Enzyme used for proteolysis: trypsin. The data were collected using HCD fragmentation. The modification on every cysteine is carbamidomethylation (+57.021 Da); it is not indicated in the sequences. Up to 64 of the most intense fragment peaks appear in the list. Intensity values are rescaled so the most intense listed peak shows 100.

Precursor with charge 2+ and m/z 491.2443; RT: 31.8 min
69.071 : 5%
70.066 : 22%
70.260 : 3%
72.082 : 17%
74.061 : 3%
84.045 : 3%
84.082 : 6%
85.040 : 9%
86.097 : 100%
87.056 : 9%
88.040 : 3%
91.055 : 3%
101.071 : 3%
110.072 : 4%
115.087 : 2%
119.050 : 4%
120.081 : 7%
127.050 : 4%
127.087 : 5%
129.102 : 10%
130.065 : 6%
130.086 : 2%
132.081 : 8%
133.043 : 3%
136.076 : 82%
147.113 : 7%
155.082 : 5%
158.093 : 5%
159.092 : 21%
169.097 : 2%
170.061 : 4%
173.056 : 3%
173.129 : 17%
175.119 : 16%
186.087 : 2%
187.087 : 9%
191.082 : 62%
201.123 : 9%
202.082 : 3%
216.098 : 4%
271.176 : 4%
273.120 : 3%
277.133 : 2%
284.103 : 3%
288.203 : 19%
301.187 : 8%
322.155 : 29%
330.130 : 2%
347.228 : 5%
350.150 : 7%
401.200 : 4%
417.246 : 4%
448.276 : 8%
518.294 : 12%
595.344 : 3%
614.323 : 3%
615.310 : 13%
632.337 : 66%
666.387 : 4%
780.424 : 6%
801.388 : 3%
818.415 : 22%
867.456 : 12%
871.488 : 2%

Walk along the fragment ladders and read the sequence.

The precursor ion (m/z 491.2443, charge 2+) has a neutral mass of 980.474 Da.

y ions in order from the C-terminus, measured from water plus a proton (19.018):
y1 175.119: +156.101 = R
y2 288.203: +113.084 = L/I
y3 417.246: +129.043 = E
y4 518.294: +101.048 = T
y5 632.337: +114.043 = N
y6 818.415: +186.078 = W
Taking the last y ion from MH+ leaves 163.07 = Y

The spectrum is assigned to YWNTELR, calculated mass 980.472 Da. The mass differences alone cannot distinguish L from I.

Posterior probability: 99%
Assigned peaks: 74.061 = Imm-T, 84.045 = Imm-E-H2O, 86.097 = Imm-L/I, 87.056 = Imm-N, 136.076 = Imm-Y, 158.093 = y1-NH3, 159.092 = Imm-W, 175.119 = y1, 216.098 = internal NT, 271.176 = y2-NH3, 288.203 = y2, 322.155 = a2, 350.150 = b2, 401.200 = y6-NH3++, 417.246 = y3, 518.294 = y4, 614.323 = y5-H2O, 615.310 = y5-NH3, 632.337 = y5, 801.388 = y6-NH3, 818.415 = y6